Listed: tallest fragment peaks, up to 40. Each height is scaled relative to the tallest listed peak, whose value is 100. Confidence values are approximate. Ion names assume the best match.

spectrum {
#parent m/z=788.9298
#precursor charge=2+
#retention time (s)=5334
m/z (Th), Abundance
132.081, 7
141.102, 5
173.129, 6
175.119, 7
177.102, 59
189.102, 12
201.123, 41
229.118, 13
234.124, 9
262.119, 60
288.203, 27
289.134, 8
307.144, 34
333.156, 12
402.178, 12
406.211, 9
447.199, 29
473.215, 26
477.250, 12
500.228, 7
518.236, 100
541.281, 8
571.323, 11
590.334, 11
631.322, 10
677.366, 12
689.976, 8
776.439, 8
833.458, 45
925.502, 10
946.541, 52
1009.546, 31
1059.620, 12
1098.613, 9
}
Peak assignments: y2 307.144, y3 406.211, y4 477.250, y5 590.334, y6 677.366, y7 776.439, y8 833.458, y9 946.541, y10 1059.620, b2 262.119, b3 333.156, b4 447.199, b5 518.236, b6 631.322, y2-H2O 289.134, b5-H2O 500.228, a1 177.102, a2 234.124, int. SL-CO 173.129, int. SL 201.123
ID: [+57.0215]-FGANAILGVSLAVC[+57.0215]K
Certainty: likely, 75%
Also possible: other, unlikely, 25%

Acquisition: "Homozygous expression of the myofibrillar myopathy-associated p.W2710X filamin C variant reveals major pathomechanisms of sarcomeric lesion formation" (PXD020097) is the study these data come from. The sample analysed here came from Mus musculus. The peptides result from digestion with trypsin. Tandem mass spectra were obtained on Q Exactive.